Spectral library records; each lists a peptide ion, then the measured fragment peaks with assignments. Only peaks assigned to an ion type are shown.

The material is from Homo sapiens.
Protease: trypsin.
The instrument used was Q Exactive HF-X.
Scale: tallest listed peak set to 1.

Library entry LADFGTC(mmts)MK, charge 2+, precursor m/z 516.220
120.081=1.00 <Imm-F>
129.102=0.09 <y1-H2O>
147.112=0.15 <y1>
157.134=0.29 <a2>
185.128=0.10 <b2>
278.151=0.07 <y2>
427.148=0.13 <y3>
585.216=0.06 <y5>
732.283=0.14 <y6>
847.319=0.08 <y7>
918.338=0.10 <y8>
Certainty: 0.99

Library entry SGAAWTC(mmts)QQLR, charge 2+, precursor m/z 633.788
159.092=0.39 <Imm-W>
216.097=0.87 <b3>
287.135=0.46 <b4>
544.323=0.15 <y4>
693.315=0.61 <y5>
794.366=1.00 <y6>
980.443=0.73 <y7>
1051.478=0.23 <y8>
Certainty: 0.99

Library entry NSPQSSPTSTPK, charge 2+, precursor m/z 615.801
129.102=0.04 <y1-H2O>
174.087=0.10 <a2>
202.082=0.10 <b2>
226.118=0.17 <PQ internal>
244.165=0.11 <y2>
506.257=0.07 <y10-H2O++>
506.754=0.12 <y10-NH3++>
514.229=0.04 <b5>
515.263=1.00 <y10++>
558.778=0.07 <y11++>
606.800=0.06 <parent-H2O++>
630.343=0.11 <y6>
717.381=0.06 <y7>
804.407=0.25 <y8>
932.458=0.07 <y9>
1029.516=0.17 <y10>
Certainty: 0.99

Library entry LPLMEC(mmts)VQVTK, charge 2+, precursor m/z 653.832
129.102=0.20 <y1-H2O>
147.113=0.12 <y1>
183.149=0.37 <a2>
211.144=0.61 <b2>
248.160=0.18 <y2>
324.228=0.19 <b3>
597.290=1.00 <y10++>
723.348=0.16 <y6>
852.395=0.36 <y7>
983.436=0.59 <y8>
1096.517=0.33 <y9>
Certainty: 0.99

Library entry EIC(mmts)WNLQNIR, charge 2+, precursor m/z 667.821
215.139=0.69 <a2>
243.133=0.21 <b2>
530.305=0.38 <y4>
643.385=0.27 <y5>
757.431=1.00 <y6>
943.517=0.33 <y7>
1092.502=0.69 <y8>
Certainty: 0.99

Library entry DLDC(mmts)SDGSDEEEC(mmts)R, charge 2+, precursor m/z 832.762
201.123=0.57 <a2>
229.118=0.54 <b2>
324.117=0.21 <y2>
344.144=1.00 <b3>
493.146=0.22 <b4>
580.174=0.38 <b5>
582.196=0.21 <y4>
718.705=0.60 <y12++>
821.241=0.20 <b8-H2O>
823.757=0.64 <parent-H2O++>
826.266=0.34 <y6>
913.305=0.31 <y7>
970.329=0.97 <y8>
1085.352=0.94 <y9>
1172.379=0.75 <y10>
1436.404=0.41 <y12>
Certainty: 0.99